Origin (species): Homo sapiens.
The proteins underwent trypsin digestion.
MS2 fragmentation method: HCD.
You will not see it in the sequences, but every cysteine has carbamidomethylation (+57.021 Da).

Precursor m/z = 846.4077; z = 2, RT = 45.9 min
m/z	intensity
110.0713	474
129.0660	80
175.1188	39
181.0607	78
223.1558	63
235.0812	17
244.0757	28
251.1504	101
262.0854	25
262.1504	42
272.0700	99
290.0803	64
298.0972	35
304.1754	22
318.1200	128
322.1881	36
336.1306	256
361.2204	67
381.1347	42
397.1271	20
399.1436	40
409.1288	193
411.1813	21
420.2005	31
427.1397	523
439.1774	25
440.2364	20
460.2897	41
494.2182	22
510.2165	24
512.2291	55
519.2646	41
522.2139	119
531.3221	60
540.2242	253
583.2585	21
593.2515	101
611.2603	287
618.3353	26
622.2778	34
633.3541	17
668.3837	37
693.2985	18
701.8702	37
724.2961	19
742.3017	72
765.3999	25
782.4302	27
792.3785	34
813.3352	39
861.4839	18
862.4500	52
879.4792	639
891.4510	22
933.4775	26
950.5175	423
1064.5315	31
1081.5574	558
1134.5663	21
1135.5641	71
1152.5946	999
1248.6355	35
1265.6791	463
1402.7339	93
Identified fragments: [(175.1188, "y1"), (262.1504, "y2"), (361.2204, "y3"), (460.2897, "y4"), (531.3221, "y5"), (668.3837, "y6"), (782.4302, "y7"), (879.4792, "y8"), (950.5175, "y9"), (1081.5574, "y10"), (1152.5946, "y11"), (1265.6791, "y12"), (1402.7339, "y13"), (701.8702, "y13^2"), (290.0803, "b2"), (427.1397, "b3"), (540.2242, "b4"), (611.2603, "b5"), (742.3017, "b6"), (813.3352, "b7"), (765.3999, "y7-NH3"), (862.4500, "y8-NH3"), (1064.5315, "y10-NH3"), (1135.5641, "y11-NH3"), (272.0700, "b2-H2O"), (409.1288, "b3-H2O"), (522.2139, "b4-H2O"), (593.2515, "b5-H2O"), (724.2961, "b6-H2O"), (262.0854, "a2"), (399.1436, "a3"), (512.2291, "a4"), (223.1558, "internal-HL-CO"), (251.1504, "internal-HL"), (298.0972, "internal-CH"), (322.1881, "internal-HLA"), (411.1813, "internal-CHL"), (420.2005, "internal-APNH"), (519.2646, "internal-PNHAV"), (618.3353, "internal-PNHAVV"), (110.0713, "H immonium")]
Rank 1: (ac)-SCHLAMAPNHAVVSR
Probability correct: 99%
Also possible: none in contention
Modified residues: acetylation on the N-terminus; Formula: C70H114N24O21S2; Source protein: Lactotransferrin (LTF, P02788); Measured neutral mass: 1690.801 Da